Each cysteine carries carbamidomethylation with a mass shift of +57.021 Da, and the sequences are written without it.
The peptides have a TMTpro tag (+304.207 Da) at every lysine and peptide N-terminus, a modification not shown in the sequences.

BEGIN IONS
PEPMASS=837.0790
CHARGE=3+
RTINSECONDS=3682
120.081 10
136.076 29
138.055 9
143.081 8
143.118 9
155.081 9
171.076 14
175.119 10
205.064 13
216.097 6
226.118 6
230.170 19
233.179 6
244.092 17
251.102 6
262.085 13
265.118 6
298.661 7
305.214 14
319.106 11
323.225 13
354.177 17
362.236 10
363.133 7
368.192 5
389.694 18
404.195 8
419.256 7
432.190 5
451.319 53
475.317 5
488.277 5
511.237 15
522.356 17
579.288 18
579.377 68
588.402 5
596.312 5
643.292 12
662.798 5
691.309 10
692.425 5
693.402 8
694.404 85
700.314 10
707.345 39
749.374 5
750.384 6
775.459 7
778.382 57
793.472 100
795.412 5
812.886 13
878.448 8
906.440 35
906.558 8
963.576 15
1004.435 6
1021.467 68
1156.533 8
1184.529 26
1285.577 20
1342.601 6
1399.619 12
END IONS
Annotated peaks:
- y1, 451.319
- y2, 522.356
- y3, 579.377
- y4, 694.404
- y5, 793.472
- y6, 906.558
- y7, 963.576
- b1, 362.236
- b2, 419.256
- b3, 579.288
- b4, 707.345
- b5, 778.382
- b6, 906.440
- b7, 1021.467
- b8, 1184.529
- b9, 1285.577
- b10, 1342.601
- b11, 1399.619
- b7-17, 1004.435
- a5, 750.384
- a6, 878.448
- a8, 1156.533
- internal-GM[+15.9949], 205.064
- internal-TGG, 216.097
- internal-QD, 244.092
- internal-GGM[+15.9949], 262.085
- internal-YT, 265.118
- internal-GGM[+15.9949]G, 319.106
- internal-TGGM[+15.9949], 363.133
- immonium Y, 136.076
- intact tag, 305.214
Peptide candidates:
1. GGCQAQDYTGGM[+15.9949]GIVN[+0.9840]GAK (99%)
Modified residues: oxidation on M12 and deamidation on N16; Theoretical neutral mass: 2508.2234 Da; Intensity explained: 73%; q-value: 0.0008; Species: Homo sapiens; Neutral mass: 2508.215 Da; Stretches of unproven order: none

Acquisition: Species sampled: Homo sapiens. Enzyme: trypsin. How were the spectra acquired? On Orbitrap Exploris 480, using HCD.